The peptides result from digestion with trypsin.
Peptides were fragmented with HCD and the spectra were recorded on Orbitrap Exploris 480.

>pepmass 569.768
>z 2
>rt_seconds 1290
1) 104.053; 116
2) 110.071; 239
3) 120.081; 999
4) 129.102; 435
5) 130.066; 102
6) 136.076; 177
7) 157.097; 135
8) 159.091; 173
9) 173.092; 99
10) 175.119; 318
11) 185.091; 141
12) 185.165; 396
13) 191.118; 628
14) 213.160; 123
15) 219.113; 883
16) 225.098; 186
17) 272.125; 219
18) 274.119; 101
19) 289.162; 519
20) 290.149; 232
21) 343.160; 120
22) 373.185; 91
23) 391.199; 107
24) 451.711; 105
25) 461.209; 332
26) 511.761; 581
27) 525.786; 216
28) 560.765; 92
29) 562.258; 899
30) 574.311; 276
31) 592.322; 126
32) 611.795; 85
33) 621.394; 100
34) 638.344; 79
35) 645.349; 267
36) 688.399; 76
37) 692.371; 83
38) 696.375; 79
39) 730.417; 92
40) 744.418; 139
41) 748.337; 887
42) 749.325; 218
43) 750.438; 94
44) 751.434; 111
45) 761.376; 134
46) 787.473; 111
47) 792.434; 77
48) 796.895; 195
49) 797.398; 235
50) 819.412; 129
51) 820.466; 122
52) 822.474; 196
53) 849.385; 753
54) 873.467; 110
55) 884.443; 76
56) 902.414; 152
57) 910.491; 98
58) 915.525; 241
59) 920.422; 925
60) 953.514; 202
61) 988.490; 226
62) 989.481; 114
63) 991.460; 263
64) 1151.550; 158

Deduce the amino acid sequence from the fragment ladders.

The neutral mass calculated from the precursor m/z 569.768 and charge 2+ is 1137.521 Da.

The y ladder begins at 19.018 (water plus a proton) and is read from the C-terminus:
y1 175.119: +156.101 = R
y2 289.162: +114.043 = N
y4 461.209: +172.047 = possibly D + G (order not shown)
y5 562.258: +101.049 = T
y6 748.337: +186.079 = W
y7 849.385: +101.048 = T
y8 920.422: +71.037 = A
y9 991.460: +71.038 = A
Mass difference, last y ion to MH+: 147.07 = F

b-ion series, N-terminus onward, starting at 1.007 (a proton):
b2 219.113: +218.106 = possibly A + F (order not shown)
b3 290.149: +71.036 = A
b4 391.199: +101.050 = T

Putting the steps together: FAATWT[gap 172.047]NR. This is not a full sequence.

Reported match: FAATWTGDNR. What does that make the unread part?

GD weighs 172.048, for the gap of 172.047.
Whole peptide: calculated 1137.520 Da, measured 1137.521.

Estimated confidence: firm, 99%
Assigned peaks:
- 120.081: imm(F)
- 159.091: imm(W)
- 173.092: internal-AT
- 175.119: y1
- 191.118: a2
- 219.113: b2
- 289.162: y2
- 290.149: b3
- 373.185: b4-H2O
- 391.199: b4
- 451.711: y8-H2O²⁺
- 461.209: y4
- 560.765: precursor-H2O²⁺
- 562.258: y5
- 748.337: y6
- 849.385: y7
- 902.414: y8-H2O
- 920.422: y8
- 991.460: y9